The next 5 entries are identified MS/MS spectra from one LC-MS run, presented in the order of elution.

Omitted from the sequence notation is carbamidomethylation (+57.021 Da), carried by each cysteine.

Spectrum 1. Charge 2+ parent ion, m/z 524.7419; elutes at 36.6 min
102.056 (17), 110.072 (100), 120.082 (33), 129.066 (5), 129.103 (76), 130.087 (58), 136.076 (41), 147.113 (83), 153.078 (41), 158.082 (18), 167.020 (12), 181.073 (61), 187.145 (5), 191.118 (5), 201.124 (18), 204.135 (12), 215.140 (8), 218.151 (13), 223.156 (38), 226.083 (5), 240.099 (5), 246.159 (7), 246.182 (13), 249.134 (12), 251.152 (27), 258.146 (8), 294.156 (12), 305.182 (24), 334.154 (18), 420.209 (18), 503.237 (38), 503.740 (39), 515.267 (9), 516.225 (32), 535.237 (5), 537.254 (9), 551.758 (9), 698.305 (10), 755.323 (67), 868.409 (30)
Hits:
#1 [+43.0058]-HIGYDDSAK, probability 0.99
Modifications: carbamylation on the N-terminus
Intensity explained: 66%
Source protein: S-adenosylmethionine synthase isoform type-1 (MAT1A, Q00266)
Measured neutral mass: 1047.469 Da
Residues the ladder does not order: none
Peak labels: 147.11 y_1, 218.15 y_2, 305.18 y_3, 420.21 y_4, 535.24 y_5, 698.31 y_6, 755.32 y_7, 868.41 y_8, 181.07 b_1, 294.16 b_2, 129.10 y_1-H2O, 130.09 y_1-NH3, 201.12 y_2-NH3, 153.08 a_1, 516.23 precursor-NH3²⁺, 110.07 imm H, 136.08 imm Y

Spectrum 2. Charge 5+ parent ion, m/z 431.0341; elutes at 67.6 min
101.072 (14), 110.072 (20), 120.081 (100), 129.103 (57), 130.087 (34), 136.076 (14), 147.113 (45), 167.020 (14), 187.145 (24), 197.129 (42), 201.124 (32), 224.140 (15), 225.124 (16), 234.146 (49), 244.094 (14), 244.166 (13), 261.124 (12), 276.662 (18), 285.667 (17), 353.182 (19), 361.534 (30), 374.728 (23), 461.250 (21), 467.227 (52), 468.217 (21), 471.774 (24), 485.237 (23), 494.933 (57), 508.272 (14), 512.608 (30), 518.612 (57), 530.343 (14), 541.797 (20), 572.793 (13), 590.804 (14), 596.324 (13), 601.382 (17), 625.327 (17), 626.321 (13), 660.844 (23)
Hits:
#1 QLQDIATLADQRRAAHESK, probability 0.90
Modifications: none
Intensity explained: 52%
Source protein: Importin-7 (IPO7, O95373)
Measured neutral mass: 2150.134 Da
Residues the ladder does not order: Q1-D4, L8-D10, Q11-E17
Peak labels: 147.11 y_1, 234.15 y_2, 541.80 y_9²⁺, 361.53 y_9³⁺, 461.25 y_12³⁺, 494.93 y_13³⁺, 518.61 y_14³⁺, 485.24 b_4, 129.10 y_1-H2O, 130.09 y_1-NH3, 626.32 y_11-NH3²⁺, 224.14 b_2-H2O, 225.12 b_2-NH3, 353.18 b_3-NH3, 467.23 b_4-H2O, 101.07 a_1, 244.09 int. QD, 110.07 imm H

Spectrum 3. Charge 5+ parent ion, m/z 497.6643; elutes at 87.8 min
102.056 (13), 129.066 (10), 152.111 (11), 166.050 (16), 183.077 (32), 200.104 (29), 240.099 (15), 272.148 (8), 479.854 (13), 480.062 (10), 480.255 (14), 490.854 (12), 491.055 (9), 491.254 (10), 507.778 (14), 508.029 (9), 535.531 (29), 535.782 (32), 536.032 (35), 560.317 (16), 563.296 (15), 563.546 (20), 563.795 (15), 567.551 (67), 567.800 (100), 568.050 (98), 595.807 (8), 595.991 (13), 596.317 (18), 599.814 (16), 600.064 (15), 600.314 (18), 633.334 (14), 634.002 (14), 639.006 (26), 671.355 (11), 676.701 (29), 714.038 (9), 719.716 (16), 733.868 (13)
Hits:
#1 AQQELEEQTRRALELEQERK, probability 0.90
Modifications: none
Intensity explained: 23%
Source protein: Moesin (MSN, P26038)
Measured neutral mass: 2483.285 Da
Residues the ladder does not order: A1-Q2, E7-E16, Q17-E18, R19-K20
Peak labels: 152.11 y_2²⁺, 560.32 y_4, 595.99 y_14³⁺, 639.01 y_15³⁺, 676.70 y_16³⁺, 719.72 y_17³⁺, 200.10 b_2, 272.15 y_4-NH3²⁺, 671.36 y_5-H2O, 183.08 b_2-NH3, 102.06 imm E

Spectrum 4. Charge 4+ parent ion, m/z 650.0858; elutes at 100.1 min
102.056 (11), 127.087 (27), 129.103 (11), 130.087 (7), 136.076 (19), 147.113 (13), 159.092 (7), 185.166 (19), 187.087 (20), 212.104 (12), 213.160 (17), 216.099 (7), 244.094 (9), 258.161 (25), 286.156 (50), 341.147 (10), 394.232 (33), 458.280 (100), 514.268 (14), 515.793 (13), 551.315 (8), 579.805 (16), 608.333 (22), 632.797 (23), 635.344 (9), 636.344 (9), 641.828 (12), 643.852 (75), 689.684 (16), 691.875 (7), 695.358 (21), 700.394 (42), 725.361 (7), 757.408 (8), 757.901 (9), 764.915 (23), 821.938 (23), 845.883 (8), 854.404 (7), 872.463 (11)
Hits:
#1 VWLDPNETNEIANAN[+0.9840]SRQQIRK, probability 0.90
Modifications: deamidation on N15
Intensity explained: 70%
Source protein: Large ribosomal subunit protein eL19 (RPL19, P84098)
Measured neutral mass: 2596.314 Da
Residues the ladder does not order: V1-W2, L3-D4, P5-N6, S16-R21
Peak labels: 147.11 y_1, 458.28 y_7²⁺, 515.79 y_8²⁺, 551.32 y_9²⁺, 608.33 y_10²⁺, 643.85 y_11²⁺, 700.39 y_12²⁺, 764.92 y_13²⁺, 821.94 y_14²⁺, 872.46 y_15²⁺, 695.36 y_18³⁺, 286.16 b_2, 514.27 b_4, 725.36 b_6, 854.40 b_7, 129.10 y_1-H2O, 130.09 y_1-NH3, 635.34 y_11-NH3²⁺, 691.88 y_12-NH3²⁺, 258.16 a_2, 212.10 int. PN, 216.10 int. TN, 244.09 int. NE, 341.15 int. PNE, 102.06 imm E, 159.09 imm W

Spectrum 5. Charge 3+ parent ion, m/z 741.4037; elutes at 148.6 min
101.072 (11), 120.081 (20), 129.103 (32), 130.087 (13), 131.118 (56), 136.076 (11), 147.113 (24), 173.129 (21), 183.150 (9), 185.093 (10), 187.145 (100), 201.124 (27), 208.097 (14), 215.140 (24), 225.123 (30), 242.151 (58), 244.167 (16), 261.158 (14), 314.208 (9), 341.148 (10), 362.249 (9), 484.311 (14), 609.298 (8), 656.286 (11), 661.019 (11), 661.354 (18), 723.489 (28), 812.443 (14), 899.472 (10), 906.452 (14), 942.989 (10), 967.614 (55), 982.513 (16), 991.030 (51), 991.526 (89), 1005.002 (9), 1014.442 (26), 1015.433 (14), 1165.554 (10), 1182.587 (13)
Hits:
#1 LQPSSSPENSLDPFPPRILK, probability 0.90
Modifications: none
Intensity explained: 70%
Source protein: Ataxin-2-like protein (ATXN2L, Q8WWM7)
Measured neutral mass: 2221.189 Da
Residues the ladder does not order: L1-Q2, P3-D12, P13-F14, P15-R17
Peak labels: 147.11 y_1, 187.15 y_3²⁺, 723.49 y_6, 362.25 y_6²⁺, 967.61 y_8, 484.31 y_8²⁺, 991.03 y_18²⁺, 661.02 y_18³⁺, 242.15 b_2, 129.10 y_1-H2O, 130.09 y_1-NH3, 982.51 y_18-NH3²⁺, 225.12 b_2-NH3, 173.13 int. SL-CO, 185.09 int. PS, 201.12 int. SL, 341.15 int. PEN, 656.29 int. PENSLD, 101.07 imm Q, 120.08 imm F, 661.35 y_18³⁺ 13C, 991.53 y_18²⁺ 13C

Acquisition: Organism: Homo sapiens. Digest: trypsin. The fragments were produced by HCD.